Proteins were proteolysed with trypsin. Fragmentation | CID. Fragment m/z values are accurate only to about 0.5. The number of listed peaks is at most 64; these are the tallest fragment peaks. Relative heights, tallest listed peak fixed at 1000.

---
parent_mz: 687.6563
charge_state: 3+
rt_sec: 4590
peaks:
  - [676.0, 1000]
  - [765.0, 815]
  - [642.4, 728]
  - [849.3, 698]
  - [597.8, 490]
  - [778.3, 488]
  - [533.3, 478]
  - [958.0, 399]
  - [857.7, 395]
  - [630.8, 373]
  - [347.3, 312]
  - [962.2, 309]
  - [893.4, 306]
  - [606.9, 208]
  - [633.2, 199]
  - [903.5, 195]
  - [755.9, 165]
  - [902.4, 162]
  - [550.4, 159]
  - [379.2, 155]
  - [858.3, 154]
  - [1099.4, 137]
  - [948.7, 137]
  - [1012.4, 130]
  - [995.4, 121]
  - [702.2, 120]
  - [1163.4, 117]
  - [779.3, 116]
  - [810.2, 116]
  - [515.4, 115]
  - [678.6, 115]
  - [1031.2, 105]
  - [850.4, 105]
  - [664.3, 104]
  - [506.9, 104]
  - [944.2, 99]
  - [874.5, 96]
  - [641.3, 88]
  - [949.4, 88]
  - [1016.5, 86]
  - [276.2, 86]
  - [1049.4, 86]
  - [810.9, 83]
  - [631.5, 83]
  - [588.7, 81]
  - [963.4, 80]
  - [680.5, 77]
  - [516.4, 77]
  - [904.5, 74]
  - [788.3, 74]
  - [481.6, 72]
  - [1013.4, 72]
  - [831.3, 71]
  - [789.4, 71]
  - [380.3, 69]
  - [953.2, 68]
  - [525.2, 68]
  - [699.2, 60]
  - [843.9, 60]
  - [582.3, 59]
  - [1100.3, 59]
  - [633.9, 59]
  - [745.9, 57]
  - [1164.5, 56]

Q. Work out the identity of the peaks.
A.
| m/z | ion |
|---|---|
| 765.0 | b13 2+ |
| 642.4 | b11 2+ |
| 849.3 | y7 or b7 |
| 597.8 | b10-H2O 2+ or y10-H2O 2+ |
| 778.3 | y6 |
| 533.3 | y4 |
| 958.0 | b16 2+ |
| 857.7 | b14 2+ |
| 347.3 | y3 |
| 893.4 | b15 2+ |
| 606.9 | y10 2+ or b10 2+ |
| 633.2 | b11-H2O 2+ |
| 755.9 | b13-H2O 2+ |
| 550.4 | y9 2+ |
| 1099.4 | y9 |
| 1012.4 | y8 |
| 995.4 | y8-NH3 |
| 702.2 | b6 |
| 779.3 | y6 M+1 |
| 810.2 | y13 2+ |
| 664.3 | y5 |
| 506.9 | y8 2+ |
| 874.5 | y14 2+ |
| 276.2 | y2 |
| 1049.4 | b9 |
| 680.5 | y11 2+ |
| 481.6 | b8 2+ |
| 1013.4 | y8 M+1 |
| 525.2 | b9 2+ |
| 699.2 | b12 2+ |
| 1100.3 | y9 M+1 |
| 745.9 | y12 2+ |

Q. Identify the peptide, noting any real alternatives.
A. EALQEMFISYANMWAEK (99%)

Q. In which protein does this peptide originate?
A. Putative endopeptidase (SAMN02745229_03745, A0A1M6EM26, Butyrivibrio fibrisolvens), residues 613 to 629.

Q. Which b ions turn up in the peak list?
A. b6, b8, b9, b11, b12, b13, b14, b15 and b16.

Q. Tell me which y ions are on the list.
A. y2, y3, y4, y5, y6, y8, y9, y11, y12, y13 and y14.

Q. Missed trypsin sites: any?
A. It has none.